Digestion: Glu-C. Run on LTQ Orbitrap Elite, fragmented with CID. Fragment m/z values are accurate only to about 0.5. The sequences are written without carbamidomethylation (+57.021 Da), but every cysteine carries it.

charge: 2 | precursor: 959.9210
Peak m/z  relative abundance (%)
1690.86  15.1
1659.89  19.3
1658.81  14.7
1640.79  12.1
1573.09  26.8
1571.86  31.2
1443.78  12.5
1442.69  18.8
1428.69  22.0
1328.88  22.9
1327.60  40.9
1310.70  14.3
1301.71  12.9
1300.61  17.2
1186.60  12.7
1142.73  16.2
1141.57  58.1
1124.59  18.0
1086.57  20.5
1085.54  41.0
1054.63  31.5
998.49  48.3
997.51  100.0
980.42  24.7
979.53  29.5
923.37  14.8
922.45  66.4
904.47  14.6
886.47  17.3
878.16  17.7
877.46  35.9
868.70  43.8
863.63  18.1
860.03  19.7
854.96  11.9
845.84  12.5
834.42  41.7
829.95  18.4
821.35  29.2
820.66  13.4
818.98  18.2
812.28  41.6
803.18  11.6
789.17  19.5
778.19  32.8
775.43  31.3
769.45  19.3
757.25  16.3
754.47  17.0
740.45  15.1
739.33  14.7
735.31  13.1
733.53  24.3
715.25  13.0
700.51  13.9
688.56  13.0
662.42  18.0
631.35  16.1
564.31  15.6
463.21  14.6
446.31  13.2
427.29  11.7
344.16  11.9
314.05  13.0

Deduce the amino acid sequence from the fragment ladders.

Precursor (2+) at m/z 959.9210: neutral mass 1917.827 Da.

With water plus a proton (19.018) as the starting point, the y ladder from the C-terminus reads:
y? 922.45: +903.43 = residues left unassigned
y? 1085.54: +163.09 = Y
y? 1186.60: +101.06 = T
y? 1300.61: +114.01 = N
y? 1428.69: +128.08 = K/Q
y? 1690.86: +262.17 = a gap that could be D + F, or D + M(+15.99), or M + M, or V + Y
Gap from the last y ion to MH+: 227.97 = a gap that could be D + L/I, or E + V, or M + P, or N + N

From the N-terminus, the b series, with one proton (1.007) as its origin:
b? 344.16: +343.15 = residues left unassigned
b? 733.53: +389.37 = residues left unassigned
b? 834.42: +100.89 = T
b? 997.51: +163.09 = Y
b? 1054.63: +57.12 = G
b? 1141.57: +86.94 = S
b? 1327.60: +186.03 = W
b? 1442.69: +115.09 = D
b? 1571.86: +129.17 = E
b? 1658.81: +86.95 = S
What is left from the last b ion to MH+ less water: 242.01 = a gap that could be E + L/I, or K/Q + N

Across the two ladders, b 344.16 to the complement of y 1690.86: 115.18 = D
Across the two ladders, b 344.16 to the complement of y 1428.69: 146.99 = F

These steps get as far as (227.97 Da)DF(K/Q)NTYGSWDES(242.01 Da), leaving the gaps open.

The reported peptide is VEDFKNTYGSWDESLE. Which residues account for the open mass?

227.97 = VE (calculated 228.111)
242.01 = LE (calculated 242.127)
Its calculated mass is 1917.827 Da, and the precursor gives 1917.827.

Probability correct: 99%
Fragment annotation: 997.51 -> b8+; 922.45 -> y8+; 1141.57 -> b10+; 998.49 -> b8+ 13C; 834.42 -> b7+; 1085.54 -> y9+; 1327.60 -> b11+; 1054.63 -> b9+; 1571.86 -> b13+; 979.53 -> b8-H2O+; 733.53 -> b6+; 1428.69 -> y12+; 1086.57 -> y9+ 13C; 1442.69 -> b12+; 829.95 -> b14++; 1124.59 -> b10-NH3+; 886.47 -> b15++; 1300.61 -> y11+; 1142.73 -> b10+ 13C; 1690.86 -> y14+; 923.37 -> y8+ 13C; 1658.81 -> b14+; 463.21 -> a4+; 904.47 -> y8-H2O+; 1310.70 -> b11-NH3+; 1301.71 -> y11+ 13C; 1186.60 -> y10+; 845.84 -> y14++; 1443.78 -> b12+ 13C; 1640.79 -> b14-H2O+; 344.16 -> b3+